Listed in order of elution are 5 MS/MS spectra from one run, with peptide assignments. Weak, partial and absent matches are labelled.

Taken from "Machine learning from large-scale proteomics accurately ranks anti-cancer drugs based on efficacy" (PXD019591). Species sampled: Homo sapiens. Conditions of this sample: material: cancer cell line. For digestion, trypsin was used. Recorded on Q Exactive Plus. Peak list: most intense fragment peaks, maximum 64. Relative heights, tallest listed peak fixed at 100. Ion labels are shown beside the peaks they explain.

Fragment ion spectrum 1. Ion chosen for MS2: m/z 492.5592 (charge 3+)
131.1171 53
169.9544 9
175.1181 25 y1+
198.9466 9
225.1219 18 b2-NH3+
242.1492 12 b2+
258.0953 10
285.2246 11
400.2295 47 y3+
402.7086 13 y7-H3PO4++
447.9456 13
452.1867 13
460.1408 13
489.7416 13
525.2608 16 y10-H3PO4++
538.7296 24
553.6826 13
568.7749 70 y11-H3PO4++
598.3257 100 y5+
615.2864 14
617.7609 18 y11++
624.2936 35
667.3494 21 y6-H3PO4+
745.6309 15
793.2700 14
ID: LQSASSHS[Phospho]PTPQR [95%]
Calculated monoisotopic mass: 1474.6566 Da | Mass error: -0.5 ppm | Bond coverage: 4 of 12 | Cleavage: one end was not made by the enzyme | Stretches of unproven order: L1-Q2, S3-S8, P9-T10, P11-Q12

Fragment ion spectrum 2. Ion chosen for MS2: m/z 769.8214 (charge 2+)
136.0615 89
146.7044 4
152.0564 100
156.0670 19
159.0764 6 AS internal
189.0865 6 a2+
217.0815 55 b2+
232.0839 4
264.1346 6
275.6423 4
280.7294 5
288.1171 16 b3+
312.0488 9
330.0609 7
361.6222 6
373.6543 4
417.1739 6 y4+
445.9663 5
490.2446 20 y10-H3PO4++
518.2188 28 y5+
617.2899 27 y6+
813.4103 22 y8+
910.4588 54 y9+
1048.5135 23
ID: SEASSS[Phospho]PPVVTSSSH [90%]
Calculated monoisotopic mass: 1537.6297 Da | Mass error: -1.0 ppm | Bond coverage: 7 of 14 | Cleavage: one end was not made by the enzyme | Stretches of unproven order: S1-E2, S4-S6, P8-V9, S12-H15

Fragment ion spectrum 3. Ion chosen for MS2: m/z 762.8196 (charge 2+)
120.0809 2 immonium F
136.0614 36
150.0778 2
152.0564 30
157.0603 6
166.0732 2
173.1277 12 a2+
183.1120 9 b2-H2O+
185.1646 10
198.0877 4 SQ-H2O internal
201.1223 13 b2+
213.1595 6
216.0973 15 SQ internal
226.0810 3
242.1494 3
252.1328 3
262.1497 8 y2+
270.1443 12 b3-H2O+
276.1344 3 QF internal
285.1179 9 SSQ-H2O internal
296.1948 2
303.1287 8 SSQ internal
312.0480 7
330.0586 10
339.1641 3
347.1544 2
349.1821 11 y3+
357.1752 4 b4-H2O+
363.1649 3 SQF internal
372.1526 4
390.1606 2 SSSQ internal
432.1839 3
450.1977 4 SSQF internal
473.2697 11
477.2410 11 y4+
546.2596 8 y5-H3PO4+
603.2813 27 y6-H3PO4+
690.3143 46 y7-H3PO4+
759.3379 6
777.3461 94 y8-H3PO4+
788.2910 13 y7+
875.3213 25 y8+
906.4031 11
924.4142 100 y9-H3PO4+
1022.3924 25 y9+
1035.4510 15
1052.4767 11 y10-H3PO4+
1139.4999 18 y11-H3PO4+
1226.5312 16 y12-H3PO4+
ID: LSSSQFSSGS[Phospho]QSSR [98%]
Calculated monoisotopic mass: 1523.6253 Da | Mass error: -0.4 ppm | Bond coverage: 7 of 13 | Cleavage: one end was not made by the enzyme | Stretches of unproven order: L1-S2, S3-Q5, S8-S10, S13-R14

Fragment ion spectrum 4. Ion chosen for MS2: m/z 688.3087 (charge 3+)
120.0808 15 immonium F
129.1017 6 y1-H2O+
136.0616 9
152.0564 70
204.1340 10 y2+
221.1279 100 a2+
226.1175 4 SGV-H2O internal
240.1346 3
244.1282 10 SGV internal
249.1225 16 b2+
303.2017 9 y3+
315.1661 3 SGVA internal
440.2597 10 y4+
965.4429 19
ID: TFSGVASVESSS[Phospho]GEAFHVGK [20%] / TFSGVASVES[Phospho]SSGEAFHVGK [20%] / TFSGVAS[Phospho]VESSSGEAFHVGK [15%] / TFSGVASVESS[Phospho]SGEAFHVGK [15%]
The fragments leave the site open.

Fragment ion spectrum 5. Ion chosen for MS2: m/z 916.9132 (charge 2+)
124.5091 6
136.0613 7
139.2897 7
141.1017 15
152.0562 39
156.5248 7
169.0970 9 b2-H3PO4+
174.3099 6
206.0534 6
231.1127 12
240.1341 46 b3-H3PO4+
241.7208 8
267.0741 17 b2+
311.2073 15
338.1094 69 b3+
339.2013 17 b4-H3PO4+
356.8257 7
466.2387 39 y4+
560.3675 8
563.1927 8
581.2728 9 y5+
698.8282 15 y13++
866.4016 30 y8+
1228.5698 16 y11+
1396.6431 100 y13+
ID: S[Phospho]VAVPAFSQGLDDYGAR [90%]
Calculated monoisotopic mass: 1831.8142 Da | Mass error: -1.3 ppm | Bond coverage: 7 of 16 | Cleavage: one end was not made by the enzyme | Stretches of unproven order: S1-V2, P5-A6, F7-Q9, G10-D12, Y14-R17